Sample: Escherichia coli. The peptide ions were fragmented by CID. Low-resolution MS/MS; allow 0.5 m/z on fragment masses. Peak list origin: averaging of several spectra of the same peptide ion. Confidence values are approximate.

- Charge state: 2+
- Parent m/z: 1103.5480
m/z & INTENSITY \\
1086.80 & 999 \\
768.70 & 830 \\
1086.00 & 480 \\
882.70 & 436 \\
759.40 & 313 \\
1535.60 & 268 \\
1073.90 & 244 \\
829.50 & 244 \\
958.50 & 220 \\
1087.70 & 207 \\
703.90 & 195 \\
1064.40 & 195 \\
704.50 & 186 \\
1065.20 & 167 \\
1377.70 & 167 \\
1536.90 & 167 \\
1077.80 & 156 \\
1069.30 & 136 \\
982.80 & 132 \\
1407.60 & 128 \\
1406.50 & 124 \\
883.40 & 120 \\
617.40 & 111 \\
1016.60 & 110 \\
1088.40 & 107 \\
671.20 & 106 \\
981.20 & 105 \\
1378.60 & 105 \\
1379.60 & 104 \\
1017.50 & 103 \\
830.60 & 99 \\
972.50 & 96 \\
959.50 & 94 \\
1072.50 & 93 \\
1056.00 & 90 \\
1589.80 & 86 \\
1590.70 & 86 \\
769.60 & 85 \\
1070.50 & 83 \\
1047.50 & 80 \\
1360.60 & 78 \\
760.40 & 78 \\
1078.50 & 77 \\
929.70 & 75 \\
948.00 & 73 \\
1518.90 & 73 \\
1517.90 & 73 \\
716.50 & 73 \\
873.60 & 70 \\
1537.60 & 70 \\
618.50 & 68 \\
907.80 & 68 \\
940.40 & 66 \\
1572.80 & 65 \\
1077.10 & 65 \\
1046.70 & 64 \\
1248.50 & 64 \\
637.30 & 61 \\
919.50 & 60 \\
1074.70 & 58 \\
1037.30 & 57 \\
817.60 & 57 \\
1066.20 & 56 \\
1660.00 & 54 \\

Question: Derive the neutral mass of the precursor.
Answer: Using (m/z − 1.00728) × 2, the mass is 2205.081 Da.

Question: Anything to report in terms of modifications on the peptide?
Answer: No, none to report.

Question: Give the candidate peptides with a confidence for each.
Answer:
* NKAELDEYREELVSHFAR, probability 99%

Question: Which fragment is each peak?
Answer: 617.40 is y5, 671.20 is b6, 703.90 is y11++, 716.50 is y6, 759.40 is y12-H2O++, 768.70 is y12++, 829.50 is y7, 830.60 is y7 M+1, 873.60 is y14-H2O++, 882.70 is y14++, 940.40 is y8-H2O, 958.50 is y8, 959.50 is y8 M+1, 981.20 is b16++, 982.80 is y16++, 1016.60 is b17++, 1046.70 is y17++, 1248.50 is b10, 1360.60 is b11-NH3, 1377.70 is b11, 1378.60 is b11 M+1, 1406.50 is y11, 1407.60 is y11 M+1, 1517.90 is y12-H2O, 1535.60 is y12, 1572.80 is b13-NH3, 1589.80 is b13, 1590.70 is b13 M+1, 1660.00 is b14-NH3

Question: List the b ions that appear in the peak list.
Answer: b6, b10, b11, b13, b16 and b17.

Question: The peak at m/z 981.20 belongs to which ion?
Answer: For m/z 981.20, the assignment is b16++: the first 16 residues (NKAELDEYREELVSHF), charge 2+.

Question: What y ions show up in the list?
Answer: y5, y6, y7, y8, y11, y12, y14, y16 and y17.